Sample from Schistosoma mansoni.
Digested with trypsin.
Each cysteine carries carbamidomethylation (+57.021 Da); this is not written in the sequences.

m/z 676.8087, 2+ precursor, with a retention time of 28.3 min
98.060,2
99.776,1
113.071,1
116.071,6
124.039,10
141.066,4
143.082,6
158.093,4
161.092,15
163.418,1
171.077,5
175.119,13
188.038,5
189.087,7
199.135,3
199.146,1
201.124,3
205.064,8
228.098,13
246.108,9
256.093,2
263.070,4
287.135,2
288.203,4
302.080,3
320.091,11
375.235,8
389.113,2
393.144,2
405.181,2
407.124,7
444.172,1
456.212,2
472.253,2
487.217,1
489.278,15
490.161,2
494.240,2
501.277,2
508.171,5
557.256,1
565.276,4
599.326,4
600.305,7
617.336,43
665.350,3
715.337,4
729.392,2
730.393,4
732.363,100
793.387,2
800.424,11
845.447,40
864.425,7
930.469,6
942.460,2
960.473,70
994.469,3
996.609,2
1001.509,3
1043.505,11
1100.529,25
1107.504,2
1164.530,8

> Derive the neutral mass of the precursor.
Neutral mass = 2 × (m/z − 1.00728) = 1351.603 Da.

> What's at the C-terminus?
R (arginine).

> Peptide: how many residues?
12 residues in total.

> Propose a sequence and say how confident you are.
1. TSGM[+15.9949]DIDQNSLR, 0.99

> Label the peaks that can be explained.
158.093 -> y1-NH3, 161.092 -> a2, 171.077 -> b2-H2O, 175.119 -> y1, 189.087 -> b2, 201.124 -> int SL, 205.064 -> int GM[+15.9949], 228.098 -> b3-H2O, 246.108 -> b3, 263.070 -> int M[+15.9949]D, 288.203 -> y2, 320.091 -> int GM[+15.9949]D, 375.235 -> y3, 393.144 -> b4, 407.124 -> int SGM[+15.9949]D, 444.172 -> b5-CH4SO, 472.253 -> y4-NH3, 489.278 -> y4, 490.161 -> b5-H2O, 508.171 -> b5, 557.256 -> b6-CH4SO, 599.326 -> y5-H2O, 600.305 -> y5-NH3, 617.336 -> y5, 715.337 -> y6-NH3, 732.363 -> y6, 845.447 -> y7, 942.460 -> y8-H2O, 960.473 -> y8, 1043.505 -> y9-CH4SO, 1100.529 -> y10-CH4SO, 1107.504 -> y9, 1164.530 -> y10
Probably co-isolated: ATNAEAEVAAM[+15.9949]TR, 2+, precursor 675.82. Ions: 287.135 -> b3, 487.217 -> b5, 494.240 -> y4, 565.276 -> y5, 793.387 -> y7, 864.425 -> y8